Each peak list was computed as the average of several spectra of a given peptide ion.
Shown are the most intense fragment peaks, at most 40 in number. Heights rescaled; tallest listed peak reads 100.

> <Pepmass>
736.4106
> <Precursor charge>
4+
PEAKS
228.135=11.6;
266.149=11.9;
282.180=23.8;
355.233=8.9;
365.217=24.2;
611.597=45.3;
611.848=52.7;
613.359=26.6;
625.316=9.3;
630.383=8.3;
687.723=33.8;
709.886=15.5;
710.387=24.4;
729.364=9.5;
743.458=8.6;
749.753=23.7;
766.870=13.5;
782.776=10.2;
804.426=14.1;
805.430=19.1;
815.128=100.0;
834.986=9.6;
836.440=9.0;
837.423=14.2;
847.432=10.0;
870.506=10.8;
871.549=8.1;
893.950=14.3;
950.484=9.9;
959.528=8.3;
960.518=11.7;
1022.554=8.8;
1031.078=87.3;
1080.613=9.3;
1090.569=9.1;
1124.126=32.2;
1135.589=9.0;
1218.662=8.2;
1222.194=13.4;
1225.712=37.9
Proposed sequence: ALPLPVSVPSHC(+57.02)ALM(+15.99)KPAADKLAVELAK
Est. probability: 0.50
Peak identities:
m/z 630.383: y6
m/z 743.458: y7
m/z 871.549: y8
m/z 1225.712: y12
m/z 613.359: y12++
m/z 282.180: b3
m/z 1080.613: b11-H2O

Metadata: Species: Escherichia coli. Peptide fragmentation: HCD.